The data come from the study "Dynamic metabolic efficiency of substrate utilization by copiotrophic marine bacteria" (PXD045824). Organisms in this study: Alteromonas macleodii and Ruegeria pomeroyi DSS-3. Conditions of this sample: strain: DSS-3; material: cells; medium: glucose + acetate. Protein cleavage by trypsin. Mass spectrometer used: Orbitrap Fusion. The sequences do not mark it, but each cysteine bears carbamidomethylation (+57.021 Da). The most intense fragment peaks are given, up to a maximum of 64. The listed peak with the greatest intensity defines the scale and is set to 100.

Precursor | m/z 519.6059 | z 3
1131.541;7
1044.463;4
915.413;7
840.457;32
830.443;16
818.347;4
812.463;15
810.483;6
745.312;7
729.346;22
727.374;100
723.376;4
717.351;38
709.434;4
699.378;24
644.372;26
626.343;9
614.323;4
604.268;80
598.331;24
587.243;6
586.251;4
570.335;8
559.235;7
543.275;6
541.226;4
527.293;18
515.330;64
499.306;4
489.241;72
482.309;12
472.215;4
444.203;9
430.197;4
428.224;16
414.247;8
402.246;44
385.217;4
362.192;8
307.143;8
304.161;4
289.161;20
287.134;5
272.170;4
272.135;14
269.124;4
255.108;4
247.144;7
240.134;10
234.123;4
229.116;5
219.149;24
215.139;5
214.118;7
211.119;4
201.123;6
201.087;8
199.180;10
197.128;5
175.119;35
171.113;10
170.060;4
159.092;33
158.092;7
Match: ARAEVAELLDGQER
Chance of being right: 0.99
Molecular formula: C64H109N21O24
Cleavages seen: 9 of 13
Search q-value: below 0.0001
Observed mass: 1555.796 Da
Residues the ladder does not order: A1-E4, G11-Q12
Peak annotations:
1131.541;7 [?]
1044.463;4 [?]
915.413;7 [?]
840.457;32 [b8]
830.443;16 [y7]
818.347;4 [?]
812.463;15 [a8]
810.483;6 [?]
745.312;7 [?]
729.346;22 [?]
727.374;100 [b7]
723.376;4 [?]
717.351;38 [y6]
709.434;4 [?]
699.378;24 [a7]
644.372;26 [?]
626.343;9 [?]
614.323;4 [?]
604.268;80 [y5]
598.331;24 [b6]
587.243;6 [y5-NH3]
586.251;4 [?]
570.335;8 [a6]
559.235;7 [?]
543.275;6 [?]
541.226;4 [?]
527.293;18 [b5]
515.330;64 [?]
499.306;4 [?]
489.241;72 [y4]
482.309;12 [?]
472.215;4 [y4-NH3]
444.203;9 [?]
430.197;4 [?]
428.224;16 [b4]
414.247;8 [?]
402.246;44 [?]
385.217;4 [?]
362.192;8 [?]
307.143;8 [?]
304.161;4 [y2]
289.161;20 [?]
287.134;5 [y2-NH3]
272.170;4 [?]
272.135;14 [?]
269.124;4 [?]
255.108;4 [?]
247.144;7 [?]
240.134;10 [?]
234.123;4 [?]
229.116;5 [internal-EV]
219.149;24 [?]
215.139;5 [?]
214.118;7 [?]
211.119;4 [b2-NH3]
201.123;6 [internal-EV-CO]
201.087;8 [internal-AE]
199.180;10 [?]
197.128;5 [?]
175.119;35 [y1]
171.113;10 [internal-VA]
170.060;4 [?]
159.092;33 [?]
158.092;7 [y1-NH3]